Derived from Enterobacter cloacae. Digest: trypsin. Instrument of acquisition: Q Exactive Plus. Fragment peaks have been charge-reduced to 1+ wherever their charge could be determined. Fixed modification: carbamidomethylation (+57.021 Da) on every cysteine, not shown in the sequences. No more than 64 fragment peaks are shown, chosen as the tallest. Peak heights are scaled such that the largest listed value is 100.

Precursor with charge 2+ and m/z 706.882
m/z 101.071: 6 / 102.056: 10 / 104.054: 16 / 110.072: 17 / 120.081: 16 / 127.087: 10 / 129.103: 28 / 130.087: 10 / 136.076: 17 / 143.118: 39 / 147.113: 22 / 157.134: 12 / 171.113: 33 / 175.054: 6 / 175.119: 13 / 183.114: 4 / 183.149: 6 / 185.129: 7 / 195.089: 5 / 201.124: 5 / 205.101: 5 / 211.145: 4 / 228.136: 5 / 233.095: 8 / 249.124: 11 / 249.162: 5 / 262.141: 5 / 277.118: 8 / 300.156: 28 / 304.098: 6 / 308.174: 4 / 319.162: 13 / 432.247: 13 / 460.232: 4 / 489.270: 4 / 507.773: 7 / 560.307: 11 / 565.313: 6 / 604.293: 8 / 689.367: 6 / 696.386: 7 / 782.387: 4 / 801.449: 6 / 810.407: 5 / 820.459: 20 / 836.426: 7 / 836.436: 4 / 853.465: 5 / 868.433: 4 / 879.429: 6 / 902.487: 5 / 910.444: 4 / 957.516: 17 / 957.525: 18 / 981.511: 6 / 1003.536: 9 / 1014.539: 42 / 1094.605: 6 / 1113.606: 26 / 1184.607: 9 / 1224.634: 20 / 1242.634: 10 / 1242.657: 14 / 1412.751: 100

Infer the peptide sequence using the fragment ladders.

Given a precursor m/z of 706.882 and a charge of 2+, the neutral mass equals 1411.749 Da.

We read the y series from the C-terminus, starting from water plus a proton (19.018):
y1 147.113: +128.095 = K
y2 262.141: +115.028 = D
y3 319.162: +57.021 = G
y4 432.247: +113.085 = L/I
y5 560.307: +128.060 = Q
y7 820.459: +260.152 = a gap that may be F + L/I (this step gives no order)
y8 957.516: +137.057 = H
y9 1014.539: +57.023 = G
y10 1113.606: +99.067 = V
y11 1242.657: +129.051 = E
Difference between MH+ and the last y ion: 170.10 = a gap that may be A + V, or G + L/I (this step gives no order)

With a proton (1.007) as the starting point, the b ladder from the N-terminus reads:
b2 171.113: +170.106 = a gap that may be A + V, or G + L/I (this step gives no order)
b3 300.156: +129.043 = E
b? 853.465: +553.309 = a gap, left open
b? 981.511: +128.046 = Q
b? 1094.605: +113.094 = L/I
Interval from the last b ion to the full peptide (MH+ less H2O): 300.14 = a gap that may be H + Y, or N + W (this step gives no order)

Sequence with mass gaps: [170.106]EVGH[260.152]QLGDK. L stands for leucine or isoleucine, which have the same mass.

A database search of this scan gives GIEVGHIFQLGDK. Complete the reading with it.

Gap 170.106 -> GI (170.106)
Gap 260.152 -> IF (260.152)
Whole peptide: calculated 1411.746 Da, measured 1411.749.

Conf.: 99%
Interpreted peaks: 101.071 [imm(Q)], 102.056 [imm(E)], 110.072 [imm(H)], 120.081 [imm(F)], 129.103 [y(1)-H2O], 130.087 [y(1)-NH3], 143.118 [a(2)], 147.113 [y(1)], 171.113 [b(2)], 195.089 [int GH], 262.141 [y(2)], 300.156 [b(3)], 308.174 [int GHI], 319.162 [y(3)], 432.247 [y(4)], 507.773 [y(9)++], 560.307 [y(5)], 689.367 [y(6)-H2O], 820.459 [y(7)], 853.465 [b(8)], 957.516 [y(8)], 981.511 [b(9)], 1014.539 [y(9)], 1094.605 [b(10)], 1113.606 [y(10)], 1224.634 [y(11)-H2O], 1242.657 [y(11)], 1412.751 [p]